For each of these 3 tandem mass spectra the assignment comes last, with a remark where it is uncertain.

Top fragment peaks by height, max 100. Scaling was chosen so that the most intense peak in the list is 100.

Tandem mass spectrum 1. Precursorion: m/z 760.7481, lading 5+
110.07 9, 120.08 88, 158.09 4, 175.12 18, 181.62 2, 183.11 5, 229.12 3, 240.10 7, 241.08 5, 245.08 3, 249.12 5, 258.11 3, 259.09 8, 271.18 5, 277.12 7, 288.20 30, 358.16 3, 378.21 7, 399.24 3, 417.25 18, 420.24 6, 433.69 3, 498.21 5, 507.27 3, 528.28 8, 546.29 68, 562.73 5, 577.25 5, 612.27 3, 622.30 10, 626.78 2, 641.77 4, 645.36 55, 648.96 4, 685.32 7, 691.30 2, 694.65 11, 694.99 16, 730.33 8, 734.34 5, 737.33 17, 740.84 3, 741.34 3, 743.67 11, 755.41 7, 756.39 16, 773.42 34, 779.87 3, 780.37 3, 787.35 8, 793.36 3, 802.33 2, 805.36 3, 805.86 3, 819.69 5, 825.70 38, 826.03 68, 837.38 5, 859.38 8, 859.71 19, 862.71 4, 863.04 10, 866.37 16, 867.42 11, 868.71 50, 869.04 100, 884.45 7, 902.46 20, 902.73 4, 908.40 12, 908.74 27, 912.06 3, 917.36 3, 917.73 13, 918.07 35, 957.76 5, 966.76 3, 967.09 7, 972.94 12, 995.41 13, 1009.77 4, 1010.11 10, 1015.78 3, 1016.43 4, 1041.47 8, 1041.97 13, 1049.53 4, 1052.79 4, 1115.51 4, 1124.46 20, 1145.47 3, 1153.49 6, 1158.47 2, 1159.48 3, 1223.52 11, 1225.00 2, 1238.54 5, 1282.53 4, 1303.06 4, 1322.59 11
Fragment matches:
imm H 110.07
imm F 120.08
y1-NH3 158.09
y1 175.12
int(EV) 229.12
int(EQ-H2O) 240.10
int(EE-H2O) 241.08
int(DE) 245.08
int(EF-CO) 249.12
int(EQ) 258.11
int(EE) 259.09
y2-NH3 271.18
int(EF) 277.12
y2 288.20
int(EEV) 358.16
y6-H2O(2+) 378.21
y3-H2O 399.24
y3 417.25
b1 420.24
b2 507.27
y4-H2O 528.28
y4 546.29
b3 622.30
y5 645.36
b14(3+) 648.96
b15(3+) 694.65
b15(3+) isotope 694.99
b10(2+) 730.33
b4 737.33
b16(3+) 743.67
y6-H2O 755.41
y6-NH3 756.39
y6 773.42
b11(2+) 779.87
b11(2+) isotope 780.37
b17(3+) 787.35
b18(3+) 825.70
b18(3+) isotope 826.03
b12(2+) 837.38
b5 866.37
b19(3+) 868.71
b19(3+) isotope 869.04
y7-H2O 884.45
y7 902.46
b20(3+) 917.73
b20(3+) isotope 918.07
b21(3+) 966.76
b21(3+) isotope 967.09
b14(2+) 972.94
b6 995.41
b22(3+) 1009.77
b22(3+) isotope 1010.11
b15(2+) 1041.47
b15(2+) isotope 1041.97
y8 1049.53
b7 1124.46
b8 1223.52
b9 1322.59
Sequence: (+304.21)-DSDDEEEVVHVDRDHFMDEFFEQVEEIR [99%]
Mass error: +3.3 ppm
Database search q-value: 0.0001
Protein's organism: Mus musculus

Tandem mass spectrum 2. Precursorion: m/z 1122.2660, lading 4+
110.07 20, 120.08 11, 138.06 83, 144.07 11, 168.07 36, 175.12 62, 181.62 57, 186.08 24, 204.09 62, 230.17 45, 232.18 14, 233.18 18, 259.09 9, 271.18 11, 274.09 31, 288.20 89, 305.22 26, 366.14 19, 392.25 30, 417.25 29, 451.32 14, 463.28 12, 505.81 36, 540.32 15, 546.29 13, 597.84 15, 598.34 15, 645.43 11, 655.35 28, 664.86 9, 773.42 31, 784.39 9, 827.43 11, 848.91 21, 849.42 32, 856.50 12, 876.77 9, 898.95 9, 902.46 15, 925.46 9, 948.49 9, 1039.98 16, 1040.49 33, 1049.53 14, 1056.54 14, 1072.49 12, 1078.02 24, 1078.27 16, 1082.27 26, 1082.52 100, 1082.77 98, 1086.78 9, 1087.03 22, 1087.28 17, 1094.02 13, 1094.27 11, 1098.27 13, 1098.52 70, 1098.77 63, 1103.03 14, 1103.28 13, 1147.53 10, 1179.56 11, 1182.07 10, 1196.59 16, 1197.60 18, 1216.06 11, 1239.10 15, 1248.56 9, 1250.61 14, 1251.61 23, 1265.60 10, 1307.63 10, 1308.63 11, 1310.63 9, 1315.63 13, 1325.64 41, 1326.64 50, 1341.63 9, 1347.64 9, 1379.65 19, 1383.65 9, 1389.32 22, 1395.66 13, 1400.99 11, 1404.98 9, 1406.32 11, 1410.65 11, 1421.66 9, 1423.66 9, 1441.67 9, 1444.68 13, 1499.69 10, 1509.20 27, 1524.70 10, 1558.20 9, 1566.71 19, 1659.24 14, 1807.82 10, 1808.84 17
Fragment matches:
imm H 110.07
imm F 120.08
y1 175.12
y2-NH3 271.18
y2 288.20
tag ion 305.22
b1 392.25
y3 417.25
b2 463.28
b4(2+) 505.81
b5-H3PO4(2+) 540.32
y4 546.29
b6-H3PO4(2+) 597.84
b6-H3PO4(2+) isotope 598.34
b7-H3PO4(2+) 655.35
y6 773.42
b9-H3PO4(2+) 784.39
b10-H3PO4(2+) 848.91
b10-H3PO4(2+) isotope 849.42
y7 902.46
y8 1049.53
y9 1196.59
y9 isotope 1197.60
b16(2+) 1250.61
y10-H2O 1307.63
y10-H2O isotope 1308.63
y10 1325.64
y10 isotope 1326.64
b19-NH3(2+) 1441.67
y14-CH4SO 1807.82
y14-CH4SO isotope 1808.84
Sequence: (+304.21)-SAK(+304.21)DS(+79.97)DDEEEVVHVDRDHFM(+15.99)DEFFEQVEEIR [98%]
Mass error: +2.4 ppm
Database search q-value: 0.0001
Protein's organism: Mus musculus

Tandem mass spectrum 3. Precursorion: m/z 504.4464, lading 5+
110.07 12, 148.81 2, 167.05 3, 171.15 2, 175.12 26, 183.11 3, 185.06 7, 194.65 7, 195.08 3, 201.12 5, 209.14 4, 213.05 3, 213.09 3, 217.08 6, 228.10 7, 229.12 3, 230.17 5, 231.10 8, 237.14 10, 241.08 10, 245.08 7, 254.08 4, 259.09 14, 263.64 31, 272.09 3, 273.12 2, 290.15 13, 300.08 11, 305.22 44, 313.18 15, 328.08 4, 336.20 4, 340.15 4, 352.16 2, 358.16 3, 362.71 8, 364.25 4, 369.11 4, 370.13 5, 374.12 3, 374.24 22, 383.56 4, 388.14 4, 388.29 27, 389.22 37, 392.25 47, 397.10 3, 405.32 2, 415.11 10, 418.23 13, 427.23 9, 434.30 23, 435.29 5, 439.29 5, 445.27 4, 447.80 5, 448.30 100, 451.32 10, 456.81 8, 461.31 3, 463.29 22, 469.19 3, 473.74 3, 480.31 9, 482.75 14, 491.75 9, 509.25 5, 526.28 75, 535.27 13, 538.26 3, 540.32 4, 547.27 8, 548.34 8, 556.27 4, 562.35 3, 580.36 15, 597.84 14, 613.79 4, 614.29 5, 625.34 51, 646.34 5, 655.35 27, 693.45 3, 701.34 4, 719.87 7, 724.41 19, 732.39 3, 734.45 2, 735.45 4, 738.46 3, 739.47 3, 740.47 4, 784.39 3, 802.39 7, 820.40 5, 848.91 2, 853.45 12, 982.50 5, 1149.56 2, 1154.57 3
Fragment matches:
imm H 110.07
y1 175.12
int(EV-CO) 201.12
int(VH-CO) 209.14
int(DE-CO) 217.08
int(EV) 229.12
int(EE-CO) 231.10
int(VH) 237.14
int(EE-H2O) 241.08
int(DE) 245.08
int(EE) 259.09
y4(2+) 263.64
y2-NH3 273.12
y2 290.15
tag ion 305.22
y5(2+) 313.18
int(VVH) 336.20
int(EEV-H2O) 340.15
int(HVD) 352.16
int(EEV) 358.16
y6(2+) 362.71
a1 364.25
int(EEE-H2O) 370.13
int(DEE) 374.12
int(EEE) 388.14
y3 389.22
b1 392.25
y7-H2O(2+) 418.23
y7(2+) 427.23
a2 435.29
b3-H2O(2+) 439.29
b2-H2O 445.27
b3(2+) 448.30
b2 463.29
y8-H2O(2+) 482.75
y8(2+) 491.75
y4-NH3 509.25
y4 526.28
b5-H3PO4(2+) 540.32
y9-H2O(2+) 547.27
int(K(+304.21)D) 548.34
y9(2+) 556.27
b6-H3PO4(2+) 597.84
y10(2+) 613.79
y10(2+) isotope 614.29
y5 625.34
b7-H3PO4(2+) 655.35
b8-H3PO4(2+) 719.87
y6 724.41
b9-H3PO4(2+) 784.39
b10-H3PO4(2+) 848.91
y7 853.45
y8 982.50
Sequence: (+304.21)-SAK(+304.21)DS(+79.97)DDEEEVVHVDR [70%]; (+304.21)-S(+79.97)AK(+304.21)DSDDEEEVVHVDR [30%]
Localization is not certain.
Protein's organism: Mus musculus

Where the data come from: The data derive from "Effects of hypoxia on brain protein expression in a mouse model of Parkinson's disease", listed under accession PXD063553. The biological source of the sample is Mus musculus. The study tests whether chronic continuous hypoxia (11% oxygen) prevents neurodegeneration in a mouse Parkinson's disease model made by intrastriatal injection of alpha-synuclein preformed fibrils, with alpha-synuclein monomer as the control. Substantia nigra proteomes and phosphoproteomes from four groups (monomer or fibril injection, each under normoxia or hypoxia) were quantified by TMTpro multiplexing. Experimental condition: strain: C57BL/6J; material: substantia nigra; extract: phosphopeptide enrichment (Fe-NTA); method: TMTpro multiplex, Orbitrap LC-MS/MS; mixed conditions: alpha-synuclein monomer or preformed fibril injection, normoxia (21% oxygen) or hypoxia (11% oxygen). Proteins were digested with trypsin. Acquired with HCD fragmentation.